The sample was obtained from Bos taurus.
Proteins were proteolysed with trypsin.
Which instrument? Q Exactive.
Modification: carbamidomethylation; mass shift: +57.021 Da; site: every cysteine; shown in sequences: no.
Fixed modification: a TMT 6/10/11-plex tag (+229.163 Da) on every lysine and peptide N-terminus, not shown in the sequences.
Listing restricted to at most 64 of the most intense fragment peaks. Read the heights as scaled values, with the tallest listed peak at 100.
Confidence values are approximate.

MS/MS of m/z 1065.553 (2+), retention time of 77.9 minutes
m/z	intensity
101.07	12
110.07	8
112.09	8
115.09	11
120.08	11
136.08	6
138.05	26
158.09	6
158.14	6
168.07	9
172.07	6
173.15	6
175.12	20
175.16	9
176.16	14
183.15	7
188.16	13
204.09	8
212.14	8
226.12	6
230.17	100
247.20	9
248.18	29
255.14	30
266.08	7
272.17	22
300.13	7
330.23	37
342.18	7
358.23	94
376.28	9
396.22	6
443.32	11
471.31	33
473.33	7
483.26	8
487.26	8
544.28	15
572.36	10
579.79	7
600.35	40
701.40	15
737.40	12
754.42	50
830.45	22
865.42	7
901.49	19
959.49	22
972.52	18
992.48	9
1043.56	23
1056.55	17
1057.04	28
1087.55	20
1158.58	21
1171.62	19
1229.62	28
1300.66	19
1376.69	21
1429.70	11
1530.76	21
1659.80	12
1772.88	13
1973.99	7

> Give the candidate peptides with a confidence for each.
QLETEEQAAFPLGGASPR - 99%

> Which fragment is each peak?
m/z 230.17: intact tag
m/z 358.23: b1
m/z 754.42: y8
m/z 600.35: b3
m/z 330.23: a1
m/z 471.31: b2
m/z 255.14: y2-NH3
m/z 1057.04: p-NH3^2+
m/z 1229.62: b9
m/z 1043.56: y11
m/z 830.45: b5
m/z 959.49: b6
m/z 272.17: y2
m/z 1158.58: b8
m/z 1530.76: y15
m/z 1376.69: b10
m/z 175.12: y1
m/z 1087.55: b7
m/z 1300.66: y13
m/z 1171.62: y12
m/z 901.49: y9
m/z 972.52: y10
m/z 1056.55: p-H2O^2+
m/z 544.28: y6
m/z 701.40: b4
m/z 1772.88: y17
m/z 737.40: y8-NH3
m/z 1659.80: y16
m/z 101.07: imm Q
m/z 443.32: a2
m/z 1429.70: y14
m/z 120.08: imm F
m/z 572.36: a3
m/z 112.09: imm R-NH3
m/z 483.26: internal PLGGAS
m/z 487.26: y5
m/z 342.18: y3-NH3
m/z 158.09: y1-NH3
m/z 396.22: internal PLGGA